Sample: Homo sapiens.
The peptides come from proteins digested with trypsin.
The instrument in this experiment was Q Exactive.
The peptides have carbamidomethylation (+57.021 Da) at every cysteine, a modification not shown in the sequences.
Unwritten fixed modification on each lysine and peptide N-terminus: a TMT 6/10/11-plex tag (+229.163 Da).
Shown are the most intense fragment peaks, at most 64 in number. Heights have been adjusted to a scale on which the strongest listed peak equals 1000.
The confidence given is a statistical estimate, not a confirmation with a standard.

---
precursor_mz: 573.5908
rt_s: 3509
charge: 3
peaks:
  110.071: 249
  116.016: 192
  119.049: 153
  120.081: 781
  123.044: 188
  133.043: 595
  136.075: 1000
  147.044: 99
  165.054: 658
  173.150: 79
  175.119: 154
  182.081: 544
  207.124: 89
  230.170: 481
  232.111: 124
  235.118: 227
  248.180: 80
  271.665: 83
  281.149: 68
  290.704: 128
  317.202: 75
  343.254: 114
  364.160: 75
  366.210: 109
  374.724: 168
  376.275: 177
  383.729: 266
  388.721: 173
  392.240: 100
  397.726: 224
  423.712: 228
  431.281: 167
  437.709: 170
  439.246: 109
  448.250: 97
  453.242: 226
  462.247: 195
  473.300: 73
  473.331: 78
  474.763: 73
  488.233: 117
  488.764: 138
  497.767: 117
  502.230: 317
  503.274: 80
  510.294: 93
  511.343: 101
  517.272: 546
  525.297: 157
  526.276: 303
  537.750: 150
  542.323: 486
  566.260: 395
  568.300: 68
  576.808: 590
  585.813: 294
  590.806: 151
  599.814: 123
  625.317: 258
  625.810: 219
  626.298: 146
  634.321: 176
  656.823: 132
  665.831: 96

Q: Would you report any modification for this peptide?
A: Yes, it is modified: phosphorylation on S3.

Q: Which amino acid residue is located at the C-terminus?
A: Tyrosine [Y].

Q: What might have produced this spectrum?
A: SRS[Phospho]PHEAGFCVY (confidence 99%)

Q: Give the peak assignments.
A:
182.08 → y1
281.15 → y2
317.20 → b1
473.30 → b2
437.71 → b5²⁺
502.23 → b6²⁺
537.75 → b7²⁺
566.26 → b8²⁺
542.32 → b3-H3PO4
271.67 → b3-H3PO4²⁺
388.72 → b5-H3PO4²⁺
453.24 → b6-H3PO4²⁺
488.76 → b7-H3PO4²⁺
517.27 → b8-H3PO4²⁺
590.81 → b9-H3PO4²⁺
364.16 → int(PHE)
110.07 → H immonium
120.08 → F immonium
133.04 → C(cam) immonium
136.08 → Y immonium
230.17 → intact tag

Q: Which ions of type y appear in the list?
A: y1 and y2.

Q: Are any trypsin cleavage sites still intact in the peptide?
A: Yes: after R2 (1 in all).